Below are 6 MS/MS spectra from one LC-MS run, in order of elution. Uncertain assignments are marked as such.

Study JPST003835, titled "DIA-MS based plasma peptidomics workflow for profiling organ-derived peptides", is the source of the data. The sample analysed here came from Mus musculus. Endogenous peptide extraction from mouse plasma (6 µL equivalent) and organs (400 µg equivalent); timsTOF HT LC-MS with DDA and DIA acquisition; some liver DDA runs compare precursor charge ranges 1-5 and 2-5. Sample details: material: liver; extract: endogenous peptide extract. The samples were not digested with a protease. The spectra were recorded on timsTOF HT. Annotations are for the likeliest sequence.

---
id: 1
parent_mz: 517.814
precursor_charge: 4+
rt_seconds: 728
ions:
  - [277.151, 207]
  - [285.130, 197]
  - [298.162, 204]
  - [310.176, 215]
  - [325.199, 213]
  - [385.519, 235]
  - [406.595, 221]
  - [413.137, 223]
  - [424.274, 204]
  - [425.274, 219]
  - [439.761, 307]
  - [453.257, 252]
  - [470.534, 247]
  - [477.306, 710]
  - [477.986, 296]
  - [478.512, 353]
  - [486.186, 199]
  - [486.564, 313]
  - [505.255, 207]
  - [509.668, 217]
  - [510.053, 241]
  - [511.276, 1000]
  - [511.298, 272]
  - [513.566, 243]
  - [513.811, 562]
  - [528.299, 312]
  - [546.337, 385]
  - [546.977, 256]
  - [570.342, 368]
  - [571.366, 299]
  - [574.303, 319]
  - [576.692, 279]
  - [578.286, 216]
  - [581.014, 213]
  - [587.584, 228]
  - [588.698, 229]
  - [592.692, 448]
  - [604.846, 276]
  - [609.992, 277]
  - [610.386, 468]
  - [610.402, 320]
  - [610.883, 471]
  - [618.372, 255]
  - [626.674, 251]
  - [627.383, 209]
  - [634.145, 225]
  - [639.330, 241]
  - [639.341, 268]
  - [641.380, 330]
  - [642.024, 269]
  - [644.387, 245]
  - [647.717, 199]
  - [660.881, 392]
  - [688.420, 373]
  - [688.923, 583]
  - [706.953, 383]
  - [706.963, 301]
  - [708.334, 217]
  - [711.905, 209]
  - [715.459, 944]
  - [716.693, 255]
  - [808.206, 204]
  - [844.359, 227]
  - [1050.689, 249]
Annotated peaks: 546.337: y9^2+, 610.386: y10^2+ +K, 715.459: y12^2+ +PL, 477.306: y12^3+, 511.276: b4, 639.341: b5 +Q, 688.420: b11^2+, 641.380: b16^3+, 277.151: y2-17, 706.953: y12-17^2+, 513.566: precursor-17^4+, 325.199: int(RPA), 453.257: int(RPAQ), 610.883: y10^2+ iso1, 688.923: b11^2+ iso1
Plausible peptides:
1. WRPAQPLKNRKIKASFK	90%
Calculated monoisotopic mass: 2067.2218 Da; Backbone bonds with an ion: 6 of 16; Organism: Mus musculus; Residues the ladder does not order: W1-A4, P6-L7, N9-K11, I12-F16

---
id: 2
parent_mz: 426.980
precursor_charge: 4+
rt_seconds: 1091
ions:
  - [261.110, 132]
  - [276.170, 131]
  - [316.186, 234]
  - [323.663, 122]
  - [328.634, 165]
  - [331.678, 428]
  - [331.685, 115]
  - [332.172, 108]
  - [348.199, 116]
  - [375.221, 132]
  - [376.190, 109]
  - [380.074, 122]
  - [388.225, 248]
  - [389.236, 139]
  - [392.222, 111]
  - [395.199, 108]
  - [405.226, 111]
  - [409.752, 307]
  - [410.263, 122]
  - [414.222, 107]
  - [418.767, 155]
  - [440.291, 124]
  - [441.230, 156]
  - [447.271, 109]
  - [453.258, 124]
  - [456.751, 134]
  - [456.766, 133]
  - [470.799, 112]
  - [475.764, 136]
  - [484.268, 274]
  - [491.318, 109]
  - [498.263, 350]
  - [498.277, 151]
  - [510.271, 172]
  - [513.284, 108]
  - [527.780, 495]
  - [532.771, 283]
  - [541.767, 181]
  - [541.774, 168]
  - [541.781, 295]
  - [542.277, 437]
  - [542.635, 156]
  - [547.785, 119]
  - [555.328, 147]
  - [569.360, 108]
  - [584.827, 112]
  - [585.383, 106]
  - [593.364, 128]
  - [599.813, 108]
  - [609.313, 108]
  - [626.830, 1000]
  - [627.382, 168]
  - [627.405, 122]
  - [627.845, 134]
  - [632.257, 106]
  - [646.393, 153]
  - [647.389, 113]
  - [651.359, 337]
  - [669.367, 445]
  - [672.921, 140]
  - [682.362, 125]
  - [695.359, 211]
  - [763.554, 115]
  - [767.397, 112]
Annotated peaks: 316.186: y3 +PLS, 510.271: y5 +GH, 767.397: y8 +GSL, 331.678: b5^2+, 388.225: b6^2+ +L, 498.263: b8^2+ +YG, 541.781: b9^2+ +S, 626.830: b11^2+ +LG, 695.359: b12^2+ +H, 513.284: y10-18^2+, 532.771: b9-18^2+, 405.226: int(LGHP), 410.263: int(RRP)
Plausible peptides:
1. HRRPDLYGSLGHPLS	99%
Calculated monoisotopic mass: 1703.8856 Da; Backbone bonds with an ion: 8 of 14; Organism: Mus musculus; Residues the ladder does not order: H1-D5, P13-S15

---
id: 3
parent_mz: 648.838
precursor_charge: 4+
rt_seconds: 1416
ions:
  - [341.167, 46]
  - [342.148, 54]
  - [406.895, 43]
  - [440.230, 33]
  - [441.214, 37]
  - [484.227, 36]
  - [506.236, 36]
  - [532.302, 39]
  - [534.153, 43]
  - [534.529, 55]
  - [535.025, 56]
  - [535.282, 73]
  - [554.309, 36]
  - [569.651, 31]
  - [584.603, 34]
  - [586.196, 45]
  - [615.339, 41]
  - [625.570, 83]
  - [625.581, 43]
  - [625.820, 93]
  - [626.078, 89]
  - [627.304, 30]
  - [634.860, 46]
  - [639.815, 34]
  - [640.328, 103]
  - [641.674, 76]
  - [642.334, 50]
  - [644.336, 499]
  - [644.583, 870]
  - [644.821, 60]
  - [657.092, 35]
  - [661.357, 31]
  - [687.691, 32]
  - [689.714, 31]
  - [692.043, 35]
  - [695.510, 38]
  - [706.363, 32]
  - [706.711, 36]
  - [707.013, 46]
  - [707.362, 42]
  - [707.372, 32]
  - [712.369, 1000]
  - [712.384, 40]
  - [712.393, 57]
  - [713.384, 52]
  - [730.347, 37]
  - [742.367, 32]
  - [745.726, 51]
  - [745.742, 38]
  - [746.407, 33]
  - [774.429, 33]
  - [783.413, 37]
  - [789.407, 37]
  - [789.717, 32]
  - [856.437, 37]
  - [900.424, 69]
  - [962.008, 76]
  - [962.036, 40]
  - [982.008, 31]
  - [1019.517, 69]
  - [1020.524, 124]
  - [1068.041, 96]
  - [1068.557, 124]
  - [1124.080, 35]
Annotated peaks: 900.424: y8, 627.304: y11^2+ +PKQ, 569.651: y15^3+, 962.008: y17^2+ +SE, 641.674: y17^3+, 1019.517: y18^2+ +D, 1068.041: y19^2+ +P, 712.369: y19^3+, 506.236: y9-17^2+, 341.167: b3-18, 342.148: b3-17, 440.230: b4-18, 441.214: b4-17, 661.357: b12-18^2+, 774.429: b14-17^2+, 644.336: precursor-18^4+, 644.583: precursor-17^4+
Plausible peptides:
1. QVMVPDSEALRIPKQSHRIDTDG	90%
Calculated monoisotopic mass: 2591.3126 Da; Backbone bonds with an ion: 6 of 22; Organism: Mus musculus; Residues the ladder does not order: Q1-V4, S7-E8, A9-I12, P13-Q15, S16-G23

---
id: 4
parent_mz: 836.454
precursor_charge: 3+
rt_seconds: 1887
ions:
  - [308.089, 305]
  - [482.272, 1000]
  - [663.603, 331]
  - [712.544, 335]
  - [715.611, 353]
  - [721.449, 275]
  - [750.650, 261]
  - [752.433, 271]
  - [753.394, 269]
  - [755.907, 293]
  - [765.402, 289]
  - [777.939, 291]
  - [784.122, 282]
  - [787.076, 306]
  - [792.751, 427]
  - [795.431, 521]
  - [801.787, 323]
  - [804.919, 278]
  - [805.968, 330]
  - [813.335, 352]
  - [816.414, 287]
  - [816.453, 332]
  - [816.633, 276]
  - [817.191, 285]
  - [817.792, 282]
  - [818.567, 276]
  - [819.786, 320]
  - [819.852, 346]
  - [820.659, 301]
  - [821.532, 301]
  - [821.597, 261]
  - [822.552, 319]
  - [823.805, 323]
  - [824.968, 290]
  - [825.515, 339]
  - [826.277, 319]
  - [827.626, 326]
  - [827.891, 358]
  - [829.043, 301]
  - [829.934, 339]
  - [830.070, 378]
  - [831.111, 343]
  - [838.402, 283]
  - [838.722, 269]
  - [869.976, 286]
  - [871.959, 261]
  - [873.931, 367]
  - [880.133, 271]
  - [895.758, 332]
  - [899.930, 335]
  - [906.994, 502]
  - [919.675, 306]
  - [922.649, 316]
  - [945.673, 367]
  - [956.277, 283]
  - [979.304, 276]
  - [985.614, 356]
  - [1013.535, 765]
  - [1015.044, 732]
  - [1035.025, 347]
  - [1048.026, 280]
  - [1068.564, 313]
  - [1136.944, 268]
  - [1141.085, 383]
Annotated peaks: 482.272: y4, 795.431: y7 +VVD, 869.976: y16^2+, 1141.085: y20^2+, 1013.535: b18^2+, 838.402: b7-18
Plausible peptides:
1. IIFEEHSQSPLFVGKVVDPTHK	60%

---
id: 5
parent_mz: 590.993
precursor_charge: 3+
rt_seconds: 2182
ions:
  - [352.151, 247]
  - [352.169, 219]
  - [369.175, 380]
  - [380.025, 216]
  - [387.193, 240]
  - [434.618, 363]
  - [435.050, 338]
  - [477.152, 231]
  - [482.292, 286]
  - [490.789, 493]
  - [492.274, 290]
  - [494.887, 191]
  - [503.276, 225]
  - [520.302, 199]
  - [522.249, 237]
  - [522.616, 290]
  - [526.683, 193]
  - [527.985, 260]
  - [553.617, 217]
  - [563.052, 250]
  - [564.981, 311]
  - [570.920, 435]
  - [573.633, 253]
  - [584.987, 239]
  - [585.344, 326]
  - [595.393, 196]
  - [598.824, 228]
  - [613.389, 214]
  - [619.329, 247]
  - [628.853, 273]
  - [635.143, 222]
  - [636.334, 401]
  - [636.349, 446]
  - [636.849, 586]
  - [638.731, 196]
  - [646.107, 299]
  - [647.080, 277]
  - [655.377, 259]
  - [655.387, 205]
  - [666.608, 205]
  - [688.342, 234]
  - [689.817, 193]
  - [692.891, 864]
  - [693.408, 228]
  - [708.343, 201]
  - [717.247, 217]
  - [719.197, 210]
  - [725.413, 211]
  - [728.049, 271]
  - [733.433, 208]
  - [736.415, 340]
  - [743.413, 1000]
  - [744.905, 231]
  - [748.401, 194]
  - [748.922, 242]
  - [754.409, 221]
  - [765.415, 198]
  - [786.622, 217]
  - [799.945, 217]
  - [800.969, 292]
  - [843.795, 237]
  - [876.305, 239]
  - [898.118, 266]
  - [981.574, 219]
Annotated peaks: 482.292: y4, 490.789: y9^2+, 636.349: y11^2+ +YQ, 692.891: y12^2+ +L, 743.413: y13^2+ +T, 799.945: y14^2+ +L, 387.193: b4, 369.175: b4-18, 584.987: precursor-18^3+, 636.849: y11^2+ iso1
Plausible peptides:
1. GDLTLYQSNAILRHLG	90%
Calculated monoisotopic mass: 1769.9424 Da; Backbone bonds with an ion: 6 of 15; Residues the ladder does not order: G1-D2, Y6-Q7, S8-L12, R13-G16

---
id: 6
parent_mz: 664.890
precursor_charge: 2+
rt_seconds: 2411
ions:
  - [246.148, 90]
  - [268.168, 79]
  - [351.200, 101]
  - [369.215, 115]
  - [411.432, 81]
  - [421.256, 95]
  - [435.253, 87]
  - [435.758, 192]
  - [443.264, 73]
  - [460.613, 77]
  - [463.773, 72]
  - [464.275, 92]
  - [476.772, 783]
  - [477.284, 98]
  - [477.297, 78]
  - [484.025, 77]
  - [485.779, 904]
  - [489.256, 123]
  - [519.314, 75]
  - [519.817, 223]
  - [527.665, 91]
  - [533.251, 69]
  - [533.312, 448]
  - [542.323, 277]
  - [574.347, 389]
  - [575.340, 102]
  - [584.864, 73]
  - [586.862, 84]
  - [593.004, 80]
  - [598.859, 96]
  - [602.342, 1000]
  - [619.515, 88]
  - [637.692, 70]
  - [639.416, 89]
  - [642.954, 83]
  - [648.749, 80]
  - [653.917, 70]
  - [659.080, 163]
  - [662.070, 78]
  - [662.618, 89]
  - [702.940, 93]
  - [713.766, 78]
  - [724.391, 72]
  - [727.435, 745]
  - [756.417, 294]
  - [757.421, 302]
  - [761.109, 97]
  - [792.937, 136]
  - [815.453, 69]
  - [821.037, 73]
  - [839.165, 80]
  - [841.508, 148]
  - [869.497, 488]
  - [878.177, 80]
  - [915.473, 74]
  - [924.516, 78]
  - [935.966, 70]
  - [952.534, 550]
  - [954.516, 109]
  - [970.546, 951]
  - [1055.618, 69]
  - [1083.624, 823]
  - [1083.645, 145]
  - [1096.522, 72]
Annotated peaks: 246.148: y2 +LN, 727.435: y7, 489.256: b4, 602.342: b5 +I, 756.417: b7 +PG, 869.497: b8 +I, 435.253: b8^2+, 970.546: b9 +T, 485.779: b9^2+, 1083.624: b10 +L, 542.323: b10^2+, 598.859: b11^2+ +L, 952.534: b9-18, 476.772: b9-18^2+, 533.312: b10-18^2+, 574.347: a5, 841.508: a8, 268.168: int(IPG), 369.215: int(PGIT)
Plausible peptides:
1. AFRNIPGITLLN	99%
Calculated monoisotopic mass: 1327.7612 Da; Backbone bonds with an ion: 7 of 11; Organism: Mus musculus; Residues the ladder does not order: A1-N4, P6-G7